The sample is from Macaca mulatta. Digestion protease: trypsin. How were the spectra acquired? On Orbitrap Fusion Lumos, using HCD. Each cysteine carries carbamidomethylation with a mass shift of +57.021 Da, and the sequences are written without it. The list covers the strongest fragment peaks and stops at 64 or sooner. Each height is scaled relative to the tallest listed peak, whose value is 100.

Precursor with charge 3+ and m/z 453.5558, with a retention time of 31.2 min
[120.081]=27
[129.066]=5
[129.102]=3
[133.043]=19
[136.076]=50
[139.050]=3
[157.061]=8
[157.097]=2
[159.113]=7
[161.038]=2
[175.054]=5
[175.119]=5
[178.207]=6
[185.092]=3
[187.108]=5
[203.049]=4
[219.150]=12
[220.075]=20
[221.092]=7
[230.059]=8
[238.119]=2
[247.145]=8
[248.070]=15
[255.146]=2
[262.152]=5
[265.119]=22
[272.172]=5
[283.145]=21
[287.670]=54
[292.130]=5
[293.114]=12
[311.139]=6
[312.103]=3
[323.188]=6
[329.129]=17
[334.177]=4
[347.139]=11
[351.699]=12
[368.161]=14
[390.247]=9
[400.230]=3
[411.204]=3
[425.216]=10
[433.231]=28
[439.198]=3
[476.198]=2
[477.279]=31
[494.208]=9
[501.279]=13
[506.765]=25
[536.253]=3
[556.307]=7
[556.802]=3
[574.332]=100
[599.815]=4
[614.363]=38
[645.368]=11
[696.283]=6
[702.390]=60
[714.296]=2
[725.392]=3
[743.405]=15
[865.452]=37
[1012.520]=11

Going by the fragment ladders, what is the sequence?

The neutral mass calculated from the precursor m/z 453.5558 and charge 3+ is 1357.646 Da.

The y-ion series, read from the C-terminus, with a start of 19.018 (water plus a proton):
y1 175.119: +156.101 = R
y2 262.152: +87.033 = S
y3 390.247: +128.095 = K
y4 477.279: +87.032 = S
y5 574.332: +97.053 = P
y6 645.368: +71.036 = A
y7 702.390: +57.022 = G
y8 865.452: +163.062 = Y
y9 1012.520: +147.068 = F
Beyond the last y ion, up to the whole peptide (MH+): 346.13 = an unassigned stretch

b-ion series, N-terminus onward, starting at 1.007 (a proton):
b2 248.070: +247.063 = a gap (could be C(+57.02) + S, in either order)
b3 347.139: +99.069 = V
b4 494.208: +147.069 = F
b6 714.296: +220.088 = a gap (could be G + Y, in either order)

The steps fix [247.063 Da]VFYGAPSKSR, where a mass stands for residues that they leave open.

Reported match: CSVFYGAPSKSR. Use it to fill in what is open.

The gap of 247.063 is C(cam)S, calculated 247.063.
Total: 1357.645 Da calculated, 1357.646 Da from the precursor.

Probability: 0.99
Assigned peaks:
120.081 → Imm-F
129.066 → internal-GA
133.043 → a1
136.076 → Imm-Y
157.097 → internal-PS-CO
159.113 → internal-SV-CO
175.119 → y1
185.092 → internal-PS
187.108 → internal-SV
219.150 → internal-VF-CO
220.075 → a2
221.092 → internal-YG
230.059 → b2-H2O
247.145 → internal-VF
248.070 → b2
262.152 → y2
283.145 → internal-FY-CO
287.670 → y5^2+
292.130 → internal-YGA
311.139 → internal-FY
323.188 → y6^2+
329.129 → b3-H2O
334.177 → internal-SVF
347.139 → b3
351.699 → y7^2+
368.161 → internal-FYG
390.247 → y3
433.231 → y8^2+
439.198 → internal-FYGA
476.198 → b4-H2O
477.279 → y4
494.208 → b4
506.765 → y9^2+
574.332 → y5
599.815 → y11^2+
645.368 → y6
696.283 → b6-H2O
702.390 → y7
714.296 → b6
865.452 → y8
1012.520 → y9